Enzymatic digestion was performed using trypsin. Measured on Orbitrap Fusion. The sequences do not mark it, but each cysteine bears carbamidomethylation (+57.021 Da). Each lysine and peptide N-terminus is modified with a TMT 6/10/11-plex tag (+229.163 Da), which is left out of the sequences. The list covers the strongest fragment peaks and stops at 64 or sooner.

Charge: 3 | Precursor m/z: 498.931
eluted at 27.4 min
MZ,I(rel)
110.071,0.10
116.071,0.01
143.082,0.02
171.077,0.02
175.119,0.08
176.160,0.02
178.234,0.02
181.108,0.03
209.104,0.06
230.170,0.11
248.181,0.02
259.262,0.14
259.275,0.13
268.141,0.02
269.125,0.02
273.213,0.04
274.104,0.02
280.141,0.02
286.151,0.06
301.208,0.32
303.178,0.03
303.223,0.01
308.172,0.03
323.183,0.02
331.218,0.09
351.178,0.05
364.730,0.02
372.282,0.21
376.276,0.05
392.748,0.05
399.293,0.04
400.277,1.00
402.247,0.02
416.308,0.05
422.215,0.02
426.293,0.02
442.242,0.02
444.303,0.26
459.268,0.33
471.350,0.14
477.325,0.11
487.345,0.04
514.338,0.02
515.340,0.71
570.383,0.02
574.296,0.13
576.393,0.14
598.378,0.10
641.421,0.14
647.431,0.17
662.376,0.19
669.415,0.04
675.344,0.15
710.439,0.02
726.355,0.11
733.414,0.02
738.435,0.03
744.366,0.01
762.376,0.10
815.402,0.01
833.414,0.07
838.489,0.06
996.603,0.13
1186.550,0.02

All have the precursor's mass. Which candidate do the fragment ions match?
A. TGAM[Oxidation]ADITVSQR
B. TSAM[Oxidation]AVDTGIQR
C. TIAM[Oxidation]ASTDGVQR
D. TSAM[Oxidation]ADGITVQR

Option C, TIAM[Oxidation]ASTDGVQR.

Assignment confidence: 99%
Assigned peaks:
* 175.12 = y1 +R
* 303.18 = y2 +Q
* 402.25 = y3 +V
* 459.27 = y4 +G
* 574.30 = y5 +D
* 675.34 = y6 +T
* 762.38 = y7 +S
* 833.41 = y8 +A
* 331.22 = b1 +T
* 444.30 = b2 +I
* 515.34 = b3 +A
* 662.38 = b4 +M[Oxidation]
* 733.41 = b5 +A
* 286.15 = y2-NH3
* 442.24 = y4-NH3
* 744.37 = y7-H2O
* 815.40 = y8-H2O
* 426.29 = b2-H2O
* 598.38 = b4-CH4SO
* 669.42 = b5-CH4SO
* 303.22 = a1
* 416.31 = a2
* 487.35 = a3
* 274.10 = int TDG
* 230.17 = cleaved tag